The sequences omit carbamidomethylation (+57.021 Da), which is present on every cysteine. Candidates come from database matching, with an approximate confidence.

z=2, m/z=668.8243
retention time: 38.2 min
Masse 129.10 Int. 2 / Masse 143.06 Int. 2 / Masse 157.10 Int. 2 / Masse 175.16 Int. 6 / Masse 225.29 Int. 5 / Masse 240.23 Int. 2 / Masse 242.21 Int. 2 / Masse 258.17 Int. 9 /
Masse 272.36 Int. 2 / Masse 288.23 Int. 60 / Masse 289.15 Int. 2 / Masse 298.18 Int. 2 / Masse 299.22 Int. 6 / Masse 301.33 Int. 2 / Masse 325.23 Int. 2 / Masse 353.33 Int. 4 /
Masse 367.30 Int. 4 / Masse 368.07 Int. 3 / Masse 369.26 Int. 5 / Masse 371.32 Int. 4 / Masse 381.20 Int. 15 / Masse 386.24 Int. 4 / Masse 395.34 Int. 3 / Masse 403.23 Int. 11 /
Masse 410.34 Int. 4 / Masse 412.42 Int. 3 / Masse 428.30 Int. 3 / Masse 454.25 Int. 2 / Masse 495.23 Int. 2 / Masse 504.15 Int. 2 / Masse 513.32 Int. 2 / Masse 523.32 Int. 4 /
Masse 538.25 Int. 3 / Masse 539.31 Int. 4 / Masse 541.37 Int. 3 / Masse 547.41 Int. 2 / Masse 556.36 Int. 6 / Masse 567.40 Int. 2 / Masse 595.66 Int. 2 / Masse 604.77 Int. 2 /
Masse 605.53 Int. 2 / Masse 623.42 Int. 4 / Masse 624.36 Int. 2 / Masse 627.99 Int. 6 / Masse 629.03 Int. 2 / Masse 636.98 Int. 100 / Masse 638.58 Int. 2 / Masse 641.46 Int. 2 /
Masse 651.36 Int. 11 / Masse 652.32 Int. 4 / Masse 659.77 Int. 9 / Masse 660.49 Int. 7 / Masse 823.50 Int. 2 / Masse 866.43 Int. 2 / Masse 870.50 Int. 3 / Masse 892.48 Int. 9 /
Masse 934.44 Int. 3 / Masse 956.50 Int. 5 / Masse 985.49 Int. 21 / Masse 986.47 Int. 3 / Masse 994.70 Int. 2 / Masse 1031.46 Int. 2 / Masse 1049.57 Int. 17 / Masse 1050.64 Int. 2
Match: SHRPPM(ox)PDDLR (prob. 98%)
Modified residues: oxidation on M6; Elemental formula: C55H89N19O18S; Calculated mass: 1335.6354 Da; Precursor error: -1.0 ppm; Bonds covered: 4 of 10; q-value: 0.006; Measured neutral mass: 1335.634 Da; Residues the ladder does not order: S1-R3, P4-D8
Fragment assignments:
Masse 129.10 Int. 2 unassigned / Masse 143.06 Int. 2 unassigned / Masse 157.10 Int. 2 y1-H2O / Masse 175.16 Int. 6 y1 / Masse 225.29 Int. 5 unassigned / Masse 240.23 Int. 2 unassigned / Masse 242.21 Int. 2 unassigned / Masse 258.17 Int. 9 unassigned /
Masse 272.36 Int. 2 unassigned / Masse 288.23 Int. 60 y2 / Masse 289.15 Int. 2 unassigned / Masse 298.18 Int. 2 unassigned / Masse 299.22 Int. 6 unassigned / Masse 301.33 Int. 2 unassigned / Masse 325.23 Int. 2 unassigned / Masse 353.33 Int. 4 a3 /
Masse 367.30 Int. 4 unassigned / Masse 368.07 Int. 3 unassigned / Masse 369.26 Int. 5 unassigned / Masse 371.32 Int. 4 unassigned / Masse 381.20 Int. 15 b3 / Masse 386.24 Int. 4 y3-NH3 / Masse 395.34 Int. 3 unassigned / Masse 403.23 Int. 11 y3 /
Masse 410.34 Int. 4 unassigned / Masse 412.42 Int. 3 unassigned / Masse 428.30 Int. 3 unassigned / Masse 454.25 Int. 2 unassigned / Masse 495.23 Int. 2 unassigned / Masse 504.15 Int. 2 unassigned / Masse 513.32 Int. 2 unassigned / Masse 523.32 Int. 4 unassigned /
Masse 538.25 Int. 3 unassigned / Masse 539.31 Int. 4 unassigned / Masse 541.37 Int. 3 unassigned / Masse 547.41 Int. 2 unassigned / Masse 556.36 Int. 6 unassigned / Masse 567.40 Int. 2 unassigned / Masse 595.66 Int. 2 unassigned / Masse 604.77 Int. 2 unassigned /
Masse 605.53 Int. 2 unassigned / Masse 623.42 Int. 4 unassigned / Masse 624.36 Int. 2 unassigned / Masse 627.99 Int. 6 unassigned / Masse 629.03 Int. 2 unassigned / Masse 636.98 Int. 100 unassigned / Masse 638.58 Int. 2 unassigned / Masse 641.46 Int. 2 unassigned /
Masse 651.36 Int. 11 unassigned / Masse 652.32 Int. 4 unassigned / Masse 659.77 Int. 9 precursor-H2O++ / Masse 660.49 Int. 7 unassigned / Masse 823.50 Int. 2 unassigned / Masse 866.43 Int. 2 unassigned / Masse 870.50 Int. 3 unassigned / Masse 892.48 Int. 9 unassigned /
Masse 934.44 Int. 3 b8 / Masse 956.50 Int. 5 y8 / Masse 985.49 Int. 21 unassigned / Masse 986.47 Int. 3 unassigned / Masse 994.70 Int. 2 unassigned / Masse 1031.46 Int. 2 b9-H2O / Masse 1049.57 Int. 17 b9 / Masse 1050.64 Int. 2 b9 13C

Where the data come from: Experimental condition: organism: Salmonella enterica serovar Typhimurium; material: cells; medium: M9CA medium with glucose. Digestion protease: trypsin. Measured on Orbitrap Fusion Lumos. Fragments were measured at unit resolution, so match them within 0.5 m/z.